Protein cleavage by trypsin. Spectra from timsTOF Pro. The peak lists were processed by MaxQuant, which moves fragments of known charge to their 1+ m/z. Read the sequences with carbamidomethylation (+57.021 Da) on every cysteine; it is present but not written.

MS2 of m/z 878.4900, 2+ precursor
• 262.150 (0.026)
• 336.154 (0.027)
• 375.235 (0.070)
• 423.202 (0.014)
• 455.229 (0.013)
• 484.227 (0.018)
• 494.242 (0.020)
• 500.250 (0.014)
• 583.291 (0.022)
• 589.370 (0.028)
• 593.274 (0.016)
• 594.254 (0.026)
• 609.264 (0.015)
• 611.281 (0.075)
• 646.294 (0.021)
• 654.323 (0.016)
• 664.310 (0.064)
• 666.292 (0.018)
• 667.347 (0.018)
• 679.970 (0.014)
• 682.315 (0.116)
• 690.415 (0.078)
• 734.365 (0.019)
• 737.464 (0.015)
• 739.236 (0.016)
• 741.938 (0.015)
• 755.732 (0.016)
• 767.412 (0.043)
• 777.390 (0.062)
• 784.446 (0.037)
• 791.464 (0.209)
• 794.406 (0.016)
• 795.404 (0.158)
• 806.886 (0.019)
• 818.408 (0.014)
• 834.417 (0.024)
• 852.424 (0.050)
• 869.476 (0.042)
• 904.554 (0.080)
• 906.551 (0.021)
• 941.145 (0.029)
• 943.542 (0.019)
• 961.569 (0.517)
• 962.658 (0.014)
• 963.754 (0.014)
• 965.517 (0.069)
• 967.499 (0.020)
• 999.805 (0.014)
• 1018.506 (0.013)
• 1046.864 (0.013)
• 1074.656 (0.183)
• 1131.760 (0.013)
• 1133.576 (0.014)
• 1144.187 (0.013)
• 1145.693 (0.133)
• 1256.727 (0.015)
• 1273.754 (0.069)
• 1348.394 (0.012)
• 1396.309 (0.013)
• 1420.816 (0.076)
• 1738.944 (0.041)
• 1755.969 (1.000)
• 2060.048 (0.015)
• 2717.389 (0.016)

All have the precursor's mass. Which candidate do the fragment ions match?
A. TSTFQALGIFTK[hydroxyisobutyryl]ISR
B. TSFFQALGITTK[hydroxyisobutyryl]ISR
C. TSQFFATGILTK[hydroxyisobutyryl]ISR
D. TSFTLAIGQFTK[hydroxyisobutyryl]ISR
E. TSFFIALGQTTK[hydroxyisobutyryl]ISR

B: TSFFQALGITTK[hydroxyisobutyryl]ISR.

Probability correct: 90%
Fragment matches:
  262.15 y2+
  375.24 y3+
  589.37 y4+
  690.42 y5+
  791.46 y6+
  904.55 y7+
  961.57 y8+
  1074.66 y9+
  1145.69 y10+
  1273.75 y11+
  1420.82 y12+
  784.45 y13++
  336.15 b3+
  611.28 b5+
  682.32 b6+
  795.40 b7+
  852.42 b8+
  965.52 b9+
  943.54 y8-H2O+
  1256.73 y11-NH3+
  593.27 b5-H2O+
  594.25 b5-NH3+
  664.31 b6-H2O+
  777.39 b7-H2O+
  834.42 b8-H2O+
  583.29 a5+
  654.32 a6+
  767.41 a7+
  869.48 parent-H2O++
  1755.97 parent+
  423.20 internal FFQ
  494.24 internal FFQA